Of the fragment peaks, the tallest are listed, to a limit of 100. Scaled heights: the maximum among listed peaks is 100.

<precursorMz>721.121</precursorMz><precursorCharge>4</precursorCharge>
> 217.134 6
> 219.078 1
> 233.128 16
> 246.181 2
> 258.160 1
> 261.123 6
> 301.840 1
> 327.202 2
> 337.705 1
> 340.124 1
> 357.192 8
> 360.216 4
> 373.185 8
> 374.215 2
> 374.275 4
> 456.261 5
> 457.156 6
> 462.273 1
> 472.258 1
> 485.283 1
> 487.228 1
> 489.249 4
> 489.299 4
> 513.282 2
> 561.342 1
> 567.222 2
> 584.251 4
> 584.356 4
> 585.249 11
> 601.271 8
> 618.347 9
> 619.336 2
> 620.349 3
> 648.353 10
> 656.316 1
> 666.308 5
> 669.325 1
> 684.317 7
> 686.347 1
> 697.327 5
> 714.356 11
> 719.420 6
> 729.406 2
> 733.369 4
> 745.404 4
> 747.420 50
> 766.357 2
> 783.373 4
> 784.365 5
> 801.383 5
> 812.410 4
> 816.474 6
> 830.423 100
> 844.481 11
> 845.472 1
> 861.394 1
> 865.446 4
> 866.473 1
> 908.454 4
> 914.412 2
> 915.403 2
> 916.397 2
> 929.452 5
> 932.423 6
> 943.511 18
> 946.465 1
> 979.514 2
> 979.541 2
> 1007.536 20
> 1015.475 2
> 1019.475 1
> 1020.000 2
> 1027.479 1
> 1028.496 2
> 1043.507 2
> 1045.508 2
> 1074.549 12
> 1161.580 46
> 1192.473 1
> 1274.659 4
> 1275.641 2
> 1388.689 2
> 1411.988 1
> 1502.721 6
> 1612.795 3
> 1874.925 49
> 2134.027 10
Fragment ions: 246.18 [y2]; 374.28 [y3]; 489.30 [y4]; 618.35 [y5]; 733.37 [y6]; 830.42 [y7]; 943.51 [y8]; 472.26 [y8++]; 1074.55 [y9]; 1161.58 [y10]; 1274.66 [y11]; 1388.69 [y12]; 1874.93 [y16]; 462.27 [b4]; 648.35 [b5]; 747.42 [b6]; 374.22 [b6++]; 844.48 [b7]; 1007.54 [b8]; 812.41 [y7-H2O]; 686.35 [y12-NH3++]; 1612.80 [y14-H2O]; 929.45 [y16-NH3++]; 729.41 [b6-H2O]; 719.42 [a6]; 816.47 [a7]; 979.54 [a8]; 219.08 [int(SM)]; 233.13 [int(PY-CO)]; 261.12 [int(PY)]; 357.19 [int(GLW)]; 373.19 [int(PFQ)]; 456.26 [int(GLWV)]; 457.16 [int(PDED)]; 485.28 [int(KGLW)]; 487.23 [int(PFQN)]; 585.25 [int(PDEDK)]; 601.27 [int(PFQNN)]; 684.32 [int(PDEDKV)]; 714.36 [int(PFQNNI)]
Peptide matches:
* YKGLWVPYPFQNNISMLPDEDKVK - 0.99
Modified residues: none
Explained intensity: 78%
Backbone bonds with an ion: 16 of 23
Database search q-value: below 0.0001
Source protein: Amine oxidase domain-containing protein (SMACR_02507, A0A8S8ZV60)
Protein's organism: Sordaria macrospora
Residues the ladder does not order: Y1-L4, P9-N12, V23-K24

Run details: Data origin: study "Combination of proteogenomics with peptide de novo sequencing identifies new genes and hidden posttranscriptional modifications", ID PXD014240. organism=Sordaria macrospora. Sample details: strain: R19027 (wild type); genotype: wild type; genome: PRJNA391581; material: mycelium; time: 7 days; medium: BMM liquid medium; method: trypsin digestion, pH 8. Protease: trypsin.